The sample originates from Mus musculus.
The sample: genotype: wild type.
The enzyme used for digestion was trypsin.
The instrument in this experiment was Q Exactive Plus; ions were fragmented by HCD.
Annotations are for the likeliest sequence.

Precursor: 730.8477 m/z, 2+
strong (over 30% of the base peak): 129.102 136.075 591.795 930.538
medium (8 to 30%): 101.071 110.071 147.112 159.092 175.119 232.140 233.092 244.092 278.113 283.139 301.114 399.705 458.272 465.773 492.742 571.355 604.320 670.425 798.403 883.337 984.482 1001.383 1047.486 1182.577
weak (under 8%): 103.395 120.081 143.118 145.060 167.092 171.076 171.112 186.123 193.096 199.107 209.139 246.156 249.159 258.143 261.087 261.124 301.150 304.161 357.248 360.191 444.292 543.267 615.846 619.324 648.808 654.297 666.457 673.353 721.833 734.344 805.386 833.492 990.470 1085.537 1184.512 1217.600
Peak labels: 175.119 (y1 +R) | 304.161 (y2 +E) | 619.324 (y5 +LMA) | 734.344 (y6 +D) | 805.386 (y7 +A) | 990.470 (y9 +GQ) | 1047.486 (y10 +G) | 1217.600 (y12 +GL) | 244.092 (b2 +[+57.0215]-AD) | 301.114 (b3 +G) | 101.071 (a1) | 721.833 (parent-H2O^2)
Candidates, best first:
1. [+57.0215]-ADGLGGQADLMAER, 65%
2. AD[+57.0215]GLGGQADLMAER, 5%
3. anything else, 30%
Measured neutral mass: 1459.681 Da